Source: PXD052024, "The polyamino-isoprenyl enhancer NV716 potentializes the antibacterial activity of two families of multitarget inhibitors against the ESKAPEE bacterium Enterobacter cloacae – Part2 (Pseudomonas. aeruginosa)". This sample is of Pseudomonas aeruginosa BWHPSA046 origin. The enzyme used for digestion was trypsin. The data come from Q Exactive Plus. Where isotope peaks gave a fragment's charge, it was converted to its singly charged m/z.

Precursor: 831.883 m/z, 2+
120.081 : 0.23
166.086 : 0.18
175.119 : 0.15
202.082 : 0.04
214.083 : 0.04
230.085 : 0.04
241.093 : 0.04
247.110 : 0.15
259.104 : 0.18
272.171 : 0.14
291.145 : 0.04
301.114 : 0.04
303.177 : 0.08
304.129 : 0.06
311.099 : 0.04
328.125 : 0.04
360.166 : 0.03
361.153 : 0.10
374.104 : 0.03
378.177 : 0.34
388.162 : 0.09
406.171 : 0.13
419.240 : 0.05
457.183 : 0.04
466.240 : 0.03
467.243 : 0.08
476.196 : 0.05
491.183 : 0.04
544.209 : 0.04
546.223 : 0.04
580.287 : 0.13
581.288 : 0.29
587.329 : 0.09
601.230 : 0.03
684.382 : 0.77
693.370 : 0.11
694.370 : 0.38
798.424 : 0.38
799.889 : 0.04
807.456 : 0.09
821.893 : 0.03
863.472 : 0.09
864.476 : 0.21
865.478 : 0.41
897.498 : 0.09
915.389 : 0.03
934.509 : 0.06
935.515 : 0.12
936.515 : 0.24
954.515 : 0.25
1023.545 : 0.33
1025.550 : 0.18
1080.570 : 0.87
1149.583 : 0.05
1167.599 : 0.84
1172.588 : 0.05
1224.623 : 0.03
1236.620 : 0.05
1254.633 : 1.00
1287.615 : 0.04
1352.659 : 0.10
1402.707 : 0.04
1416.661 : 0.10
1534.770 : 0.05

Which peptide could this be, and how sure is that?
VM[+15.9949]EDM[+15.9949]AGVNPPAFPR 0.99

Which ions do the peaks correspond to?
175.119 (y1); 272.171 (y2); 419.240 (y3); 587.329 (y5); 684.382 (y6); 798.424 (y7); 897.498 (y8); 954.515 (y9); 1025.550 (y10); 1172.588 (y11); 1287.615 (y12); 1416.661 (y13); 247.110 (b2); 491.183 (b4); 1352.659 (y13-CH4SO); 915.389 (b9-CH4SO); 799.889 (precursor-CH4SO++); 120.081 (immonium F)